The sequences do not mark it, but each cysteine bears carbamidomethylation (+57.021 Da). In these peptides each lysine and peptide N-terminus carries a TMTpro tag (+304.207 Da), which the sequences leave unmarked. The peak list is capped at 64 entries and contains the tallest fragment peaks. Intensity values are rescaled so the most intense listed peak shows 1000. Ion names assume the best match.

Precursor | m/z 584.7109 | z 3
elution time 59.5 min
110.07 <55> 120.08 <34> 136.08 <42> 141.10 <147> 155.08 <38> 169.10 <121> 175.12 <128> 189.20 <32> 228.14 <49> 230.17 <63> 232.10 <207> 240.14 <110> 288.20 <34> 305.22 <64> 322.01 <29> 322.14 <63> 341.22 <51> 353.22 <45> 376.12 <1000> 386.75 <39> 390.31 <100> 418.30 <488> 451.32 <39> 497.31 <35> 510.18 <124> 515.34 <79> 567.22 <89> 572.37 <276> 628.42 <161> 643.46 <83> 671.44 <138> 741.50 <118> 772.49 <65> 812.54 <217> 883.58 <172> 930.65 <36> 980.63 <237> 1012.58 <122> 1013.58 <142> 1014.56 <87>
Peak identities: {"175.12": "y1 +R", "288.20": "y2 +L", "515.34": "y4 +NL", "628.42": "y5 +I", "741.50": "y6 +I", "812.54": "y7 +A", "883.58": "y8 +A", "980.63": "y9 +P", "418.30": "b1 +I", "572.37": "b3 +PG", "671.44": "b4 +V", "772.49": "b5 +T", "390.31": "a1", "141.10": "internal-PA-CO", "155.08": "internal-PG", "169.10": "internal-PA", "228.14": "internal-IN", "240.14": "internal-PAA", "341.22": "internal-IIN", "353.22": "internal-PAAI", "305.22": "cleaved tag"}
Candidate: IPGVTPAAIINLLR (almost certain, 99%)
Mods: only the fixed ones
Elemental formula: C75[13C]7H143N19[15N]2O20
Calculated monoisotopic mass: 1751.0994 Da
Share of listed intensity explained: 55%
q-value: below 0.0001
Species: Mus musculus
Order not fixed by the main ion series: P2-G3, N11-L12

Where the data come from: Sample from Mus musculus. Recorded for this sample: material: medial prefrontal cortex. Digestion protease: trypsin. Source instrument: Orbitrap Fusion Lumos.